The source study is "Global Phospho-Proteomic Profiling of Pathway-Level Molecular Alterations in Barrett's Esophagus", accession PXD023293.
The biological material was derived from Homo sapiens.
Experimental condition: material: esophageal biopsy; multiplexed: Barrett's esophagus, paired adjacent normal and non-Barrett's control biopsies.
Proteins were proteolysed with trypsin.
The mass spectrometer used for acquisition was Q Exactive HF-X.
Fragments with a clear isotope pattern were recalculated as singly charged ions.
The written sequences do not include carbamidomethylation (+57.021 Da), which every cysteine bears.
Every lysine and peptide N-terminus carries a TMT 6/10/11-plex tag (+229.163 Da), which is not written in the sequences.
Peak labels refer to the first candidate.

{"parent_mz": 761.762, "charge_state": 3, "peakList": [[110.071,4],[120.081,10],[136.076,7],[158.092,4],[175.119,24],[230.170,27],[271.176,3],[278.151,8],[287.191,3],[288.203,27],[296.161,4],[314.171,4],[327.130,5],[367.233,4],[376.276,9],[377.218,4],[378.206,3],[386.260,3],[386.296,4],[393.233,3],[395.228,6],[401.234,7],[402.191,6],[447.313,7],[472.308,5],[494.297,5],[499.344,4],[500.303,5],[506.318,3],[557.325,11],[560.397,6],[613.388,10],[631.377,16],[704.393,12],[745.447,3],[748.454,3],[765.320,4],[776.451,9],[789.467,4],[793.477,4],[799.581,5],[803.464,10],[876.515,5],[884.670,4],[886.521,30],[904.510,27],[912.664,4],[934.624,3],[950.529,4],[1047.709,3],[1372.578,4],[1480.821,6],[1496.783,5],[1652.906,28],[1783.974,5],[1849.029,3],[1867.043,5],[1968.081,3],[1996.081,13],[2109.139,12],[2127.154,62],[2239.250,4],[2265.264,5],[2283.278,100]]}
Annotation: 120.081: imm F; 158.092: y(1)-NH3; 175.119: y(1); 230.170: intact tag; 271.176: y(2)-NH3; 287.191: b(1); 288.203: y(2); 401.234: b(2); 472.308: a(3); 500.303: b(3); 557.325: b(4); 631.377: y(5); 704.393: b(5); 803.464: b(6); 950.529: b(7); 1480.821: y(10); 1652.906: b(11); 1783.974: y(13); 1849.029: b(13)-H2O; 1867.043: b(13); 1968.081: a(14); 1996.081: b(14); 2283.278: precursor
Peptide: GNVGFVFTKEDLTEIR (confidence 0.99)
Formula: C98[13C]8H169N23[15N]2O30
Share of listed intensity explained: 52%
Backbone bonds with an ion: 11 of 15
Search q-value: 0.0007
Observed mass: 2282.264 Da